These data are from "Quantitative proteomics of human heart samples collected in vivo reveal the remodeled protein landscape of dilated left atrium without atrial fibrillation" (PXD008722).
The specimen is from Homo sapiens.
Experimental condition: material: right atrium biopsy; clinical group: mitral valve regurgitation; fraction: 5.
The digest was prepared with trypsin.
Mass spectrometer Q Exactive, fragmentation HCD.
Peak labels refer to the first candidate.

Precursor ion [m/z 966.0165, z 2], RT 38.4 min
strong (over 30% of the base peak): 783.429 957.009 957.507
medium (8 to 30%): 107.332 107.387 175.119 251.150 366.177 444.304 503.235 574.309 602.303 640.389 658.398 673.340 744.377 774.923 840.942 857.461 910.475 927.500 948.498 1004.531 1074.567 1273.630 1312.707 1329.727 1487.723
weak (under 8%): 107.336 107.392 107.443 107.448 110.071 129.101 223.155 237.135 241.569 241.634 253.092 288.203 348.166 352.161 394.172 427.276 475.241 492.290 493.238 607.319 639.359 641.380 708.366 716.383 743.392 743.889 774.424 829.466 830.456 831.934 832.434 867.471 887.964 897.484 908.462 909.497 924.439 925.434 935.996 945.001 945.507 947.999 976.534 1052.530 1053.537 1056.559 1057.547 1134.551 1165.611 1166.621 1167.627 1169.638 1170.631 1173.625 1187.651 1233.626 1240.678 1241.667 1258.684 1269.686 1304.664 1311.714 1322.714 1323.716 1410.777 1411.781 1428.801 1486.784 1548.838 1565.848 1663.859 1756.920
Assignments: 175.119 is y1 +R; 288.203 is y2 +L; 444.304 is y3 +R; 658.398 is y5 +VD; 927.500 is y8 +PGD; 1074.567 is y9 +F; 1187.651 is y10 +L; 1258.684 is y11 +A; 1329.727 is y12 +A; 1428.801 is y13 +V; 1565.848 is y14 +H; 783.429 is y14^2; 840.942 is y15^2 +D; 897.484 is y16^2 +L; 251.150 is b2 +HL; 366.177 is b3 +D; 503.235 is b4 +H; 602.303 is b5 +V; 673.340 is b6 +A; 744.377 is b7 +A; 857.461 is b8 +L; 1004.531 is b9 +F; 1273.630 is b12 +PGD; 1487.723 is b14 +VD; 1756.920 is b16 +RL; 427.276 is y3-NH3; 640.389 is y5-H2O; 909.497 is y8-H2O; 910.475 is y8-NH3; 1056.559 is y9-H2O; 1057.547 is y9-NH3; 1169.638 is y10-H2O; 1170.631 is y10-NH3; 1240.678 is y11-H2O; 1241.667 is y11-NH3; 1311.714 is y12-H2O; 1312.707 is y12-NH3; 1410.777 is y13-H2O; 1548.838 is y14-NH3; 774.424 is y14-H2O^2; 774.923 is y14-NH3^2; 1663.859 is y15-NH3; 831.934 is y15-H2O^2; 832.434 is y15-NH3^2; 348.166 is b3-H2O; 223.155 is a2; 475.241 is a4; 574.309 is a5; 716.383 is a7; 829.466 is a8; 976.534 is a9; 957.009 is parent-H2O^2; 957.507 is parent-NH3^2; 237.135 is int(HV); 253.092 is int(DH); 352.161 is int(DHV); 110.071 is immonium H
Ranked matches: {"HLDHVAALFPGDVDRLR": "high"}
Theoretical neutral mass: 1930.0173 Da; Backbone bonds with an ion: 13 of 16; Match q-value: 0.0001; Organism: Homo sapiens
Likely interfering peptide: LSEDYGVLKTDEGIAYR (2+), giving 708.366 is y6; 924.439 is y8; 1052.530 is y9; 1165.611 is y10